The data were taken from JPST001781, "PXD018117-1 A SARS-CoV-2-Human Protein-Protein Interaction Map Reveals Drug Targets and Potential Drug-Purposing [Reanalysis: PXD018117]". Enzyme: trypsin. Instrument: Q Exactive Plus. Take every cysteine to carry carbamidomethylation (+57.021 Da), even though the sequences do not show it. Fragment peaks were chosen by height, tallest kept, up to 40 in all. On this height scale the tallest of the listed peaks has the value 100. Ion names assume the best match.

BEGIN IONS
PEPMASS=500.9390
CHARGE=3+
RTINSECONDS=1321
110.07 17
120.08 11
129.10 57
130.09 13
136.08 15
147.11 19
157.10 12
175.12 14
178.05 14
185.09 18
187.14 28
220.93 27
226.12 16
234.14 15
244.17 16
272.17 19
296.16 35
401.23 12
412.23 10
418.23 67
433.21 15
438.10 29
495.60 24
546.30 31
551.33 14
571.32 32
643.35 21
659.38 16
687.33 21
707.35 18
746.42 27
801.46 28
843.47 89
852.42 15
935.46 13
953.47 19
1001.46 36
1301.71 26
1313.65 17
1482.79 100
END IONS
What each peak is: y1-H2O (129.10), y1-NH3 (130.09), y1 (147.11), y2 (234.14), b3-NH3 (296.16), y4 (418.23), b5-NH3 (551.33), b8-NH3 (852.42), b9-NH3 (953.47), y12 (1301.71)
Best match: QAIRVEGDTLPSSK
Confidence: 0.90
PTMs: none
Elemental formula: C63H109N19O23
Precursor mass error: +0.5 ppm
Share of listed intensity explained: 27%
Cleavages seen: 4 of 13
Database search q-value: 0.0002
Neutral mass: 1499.795 Da
Residues the ladder does not order: Q1-A2, I3-L10, P11-S12